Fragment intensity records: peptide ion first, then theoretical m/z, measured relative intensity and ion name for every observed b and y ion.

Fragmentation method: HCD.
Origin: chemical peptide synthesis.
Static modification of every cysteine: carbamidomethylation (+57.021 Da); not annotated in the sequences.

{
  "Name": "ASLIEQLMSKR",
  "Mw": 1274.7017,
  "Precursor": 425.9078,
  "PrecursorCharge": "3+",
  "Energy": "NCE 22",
  "Mz": [159.076, 175.119, 261.147, 272.160, 303.214, 317.689, 381.718, 385.245, 390.246, 446.239, 502.781, 514.287, 521.286, 559.324, 602.840, 634.370, 642.346, 755.430, 762.429, 891.472, 1004.556],
  "relInt": [181, 16, 8, 53, 5, 7, 55, 17, 39, 439, 965, 3, 57, 999, 533, 47, 4, 2, 46, 53, 6],
  "assignment": ["b2", "y1", "y4++", "b3", "y2", "y5++", "y6++", "b4", "y3", "y7++", "y8++", "b5", "y4", "y9++", "y10++", "y5", "b6", "b7", "y6", "y7", "y8"]
}

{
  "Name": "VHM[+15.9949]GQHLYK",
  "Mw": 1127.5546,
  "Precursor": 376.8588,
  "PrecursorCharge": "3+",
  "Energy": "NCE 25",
  "Mz": [147.113, 237.135, 280.663, 310.176, 353.658, 410.200, 423.260, 446.721, 515.250, 745.399],
  "relInt": [586, 955, 398, 567, 249, 445, 470, 960, 999, 193],
  "assignment": ["y1", "b2", "y4++", "y2", "b6++", "b7++", "y3", "y7++", "y8++", "y6"]
}

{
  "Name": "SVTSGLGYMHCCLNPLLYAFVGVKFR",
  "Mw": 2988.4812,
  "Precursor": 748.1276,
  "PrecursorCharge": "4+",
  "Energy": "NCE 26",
  "Mz": [175.119, 187.108, 288.155, 322.187, 353.224, 426.758, 438.264, 450.282, 462.277, 470.615, 543.808, 549.351, 600.350, 606.372, 653.011, 698.697, 705.419, 742.378, 762.440, 796.732, 815.739, 852.509, 853.434, 872.441, 898.998, 901.452, 923.546, 935.134, 979.013, 1047.542, 1086.609, 1113.063, 1199.693, 1409.830],
  "relInt": [99, 639, 178, 24, 41, 63, 26, 52, 51, 22, 103, 45, 78, 300, 18, 49, 247, 85, 57, 79, 304, 252, 96, 320, 44, 397, 226, 999, 62, 41, 334, 26, 137, 50],
  "assignment": ["y1", "b2", "b3", "y2", "y6++", "y7++", "y11+++", "y3", "y8++", "y12+++", "y9++", "y4", "y10++", "y5", "y16+++", "y17+++", "y12++", "y18+++", "y13++", "y19+++", "y20+++", "y7", "y21+++", "y22+++", "y15++", "y23+++", "y8", "y24+++", "y16++", "y17++", "y9", "y18++", "y10", "y12"]
}

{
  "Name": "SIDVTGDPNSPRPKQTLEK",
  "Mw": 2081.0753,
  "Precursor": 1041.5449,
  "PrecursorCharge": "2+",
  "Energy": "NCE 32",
  "Mz": [201.123, 316.150, 415.219, 516.266, 688.315, 697.891, 755.405, 834.439, 883.973, 941.487, 1096.647, 1183.679, 1394.775, 1566.823, 1667.871],
  "relInt": [189, 807, 108, 116, 105, 999, 92, 152, 168, 123, 148, 106, 882, 91, 121],
  "assignment": ["b2", "b3", "b4", "b5", "b7", "y12++", "y13++", "y15++", "y16++", "y17++", "y9", "y10", "y12", "y14", "y15"]
}

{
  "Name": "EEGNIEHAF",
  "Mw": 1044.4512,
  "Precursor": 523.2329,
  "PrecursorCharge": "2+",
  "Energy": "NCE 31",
  "Mz": [166.086, 237.123, 259.092, 374.182, 503.225, 616.309, 787.373],
  "relInt": [644, 190, 301, 999, 667, 565, 750],
  "assignment": ["y1", "y2", "b2", "y3", "y4", "y5", "y7"]
}

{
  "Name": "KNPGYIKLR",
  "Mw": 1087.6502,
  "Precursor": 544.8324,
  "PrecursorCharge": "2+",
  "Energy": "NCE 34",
  "Mz": [175.119, 243.145, 288.203, 375.237, 416.298, 423.763, 480.785, 529.382, 560.283, 692.445, 749.467, 846.520, 960.562],
  "relInt": [387, 172, 133, 81, 30, 429, 150, 42, 24, 36, 90, 999, 199],
  "assignment": ["y1", "b2", "y2", "y6++", "y3", "y7++", "y8++", "y4", "b5", "y5", "y6", "y7", "y8"]
}

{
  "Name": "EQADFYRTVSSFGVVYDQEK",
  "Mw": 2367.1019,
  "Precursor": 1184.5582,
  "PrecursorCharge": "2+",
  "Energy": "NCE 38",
  "Mz": [147.113, 258.108, 276.155, 404.214, 519.241, 682.304, 781.373, 910.405, 1111.505, 1488.675, 1587.744],
  "relInt": [512, 521, 485, 399, 772, 999, 507, 149, 117, 162, 130],
  "assignment": ["y1", "b2", "y2", "y3", "y4", "y5", "y6", "b7", "b19++", "b13", "b14"]
}